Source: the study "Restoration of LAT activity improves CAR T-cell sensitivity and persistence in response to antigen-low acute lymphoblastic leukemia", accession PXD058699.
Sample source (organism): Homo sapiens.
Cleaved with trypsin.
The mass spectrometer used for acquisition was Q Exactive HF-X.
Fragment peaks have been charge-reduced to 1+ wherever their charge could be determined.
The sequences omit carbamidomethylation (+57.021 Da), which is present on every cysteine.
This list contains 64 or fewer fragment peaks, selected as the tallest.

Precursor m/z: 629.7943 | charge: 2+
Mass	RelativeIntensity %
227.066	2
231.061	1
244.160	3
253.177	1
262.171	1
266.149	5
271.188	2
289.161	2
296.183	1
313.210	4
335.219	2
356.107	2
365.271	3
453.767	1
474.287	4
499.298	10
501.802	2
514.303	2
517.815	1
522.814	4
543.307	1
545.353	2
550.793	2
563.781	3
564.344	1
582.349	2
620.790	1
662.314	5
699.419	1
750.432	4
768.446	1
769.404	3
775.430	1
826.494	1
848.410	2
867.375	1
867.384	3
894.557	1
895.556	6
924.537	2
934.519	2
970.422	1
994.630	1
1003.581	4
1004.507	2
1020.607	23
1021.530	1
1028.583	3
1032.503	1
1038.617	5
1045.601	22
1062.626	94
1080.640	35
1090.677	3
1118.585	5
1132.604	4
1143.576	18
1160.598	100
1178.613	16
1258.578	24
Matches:
1. RRS(ph)LS(ph)PLGGR [90%]
Formula: C45H85N19O19P2
Calculated monoisotopic mass: 1257.5744 Da
Share of listed intensity explained: 11%
Backbone bonds with an ion: 3 of 9
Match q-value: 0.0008
Matched peaks: 289.161 y3; 296.183 b2-NH3; 313.210 b2; 499.298 y5; 620.790 p-H2O^2+; 662.314 b5-H3PO4; 848.410 y8-H3PO4; 970.422 b7; 1004.507 y9-H3PO4; 1258.578 p